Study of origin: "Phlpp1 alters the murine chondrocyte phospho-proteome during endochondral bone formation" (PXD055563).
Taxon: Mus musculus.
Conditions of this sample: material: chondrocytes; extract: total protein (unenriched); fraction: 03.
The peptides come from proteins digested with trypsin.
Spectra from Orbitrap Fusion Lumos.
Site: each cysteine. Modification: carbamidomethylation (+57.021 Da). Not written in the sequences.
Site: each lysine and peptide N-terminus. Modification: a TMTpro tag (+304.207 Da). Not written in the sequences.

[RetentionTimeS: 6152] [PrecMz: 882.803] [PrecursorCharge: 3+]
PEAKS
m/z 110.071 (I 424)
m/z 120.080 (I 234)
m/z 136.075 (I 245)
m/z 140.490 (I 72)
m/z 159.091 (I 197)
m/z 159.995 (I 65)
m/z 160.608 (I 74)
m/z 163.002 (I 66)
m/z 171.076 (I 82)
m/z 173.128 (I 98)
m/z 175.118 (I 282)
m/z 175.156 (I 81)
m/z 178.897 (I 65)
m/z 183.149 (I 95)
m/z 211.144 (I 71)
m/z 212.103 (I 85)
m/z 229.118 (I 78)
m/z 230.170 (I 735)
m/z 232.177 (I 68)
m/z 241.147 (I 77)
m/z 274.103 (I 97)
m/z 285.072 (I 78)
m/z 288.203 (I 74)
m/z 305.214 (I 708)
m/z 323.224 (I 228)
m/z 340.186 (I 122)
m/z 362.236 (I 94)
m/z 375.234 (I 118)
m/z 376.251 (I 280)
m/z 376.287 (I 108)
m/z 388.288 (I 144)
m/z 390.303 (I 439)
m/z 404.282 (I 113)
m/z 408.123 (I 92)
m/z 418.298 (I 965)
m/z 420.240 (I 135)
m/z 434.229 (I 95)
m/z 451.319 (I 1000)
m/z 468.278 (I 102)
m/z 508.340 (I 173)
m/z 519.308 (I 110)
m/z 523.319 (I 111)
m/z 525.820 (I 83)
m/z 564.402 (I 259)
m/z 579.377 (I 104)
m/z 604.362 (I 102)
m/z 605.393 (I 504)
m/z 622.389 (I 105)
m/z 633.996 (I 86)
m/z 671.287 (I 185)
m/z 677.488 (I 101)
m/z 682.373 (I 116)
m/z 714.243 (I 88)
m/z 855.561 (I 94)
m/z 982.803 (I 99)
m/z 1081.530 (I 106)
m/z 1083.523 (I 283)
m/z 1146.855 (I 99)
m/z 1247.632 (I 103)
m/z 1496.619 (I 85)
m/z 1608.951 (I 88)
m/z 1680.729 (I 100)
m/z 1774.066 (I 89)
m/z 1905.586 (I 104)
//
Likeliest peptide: DVYQGSEVECTVGSLLPGK [90%]
PTMs: only the fixed ones
Molecular formula: C103[13C]14H190N24[15N]4O38S
Matched intensity: 29%
Organism: Mus musculus
Neutral mass: 2645.387 Da
Fragment matches: 136.08: Y immonium; 274.10: internal GSE; 305.21: tag ion; 420.24: b1; 451.32: y1; 508.34: y2; 519.31: b2; 605.39: y3; 682.37: b3; 1083.52: b7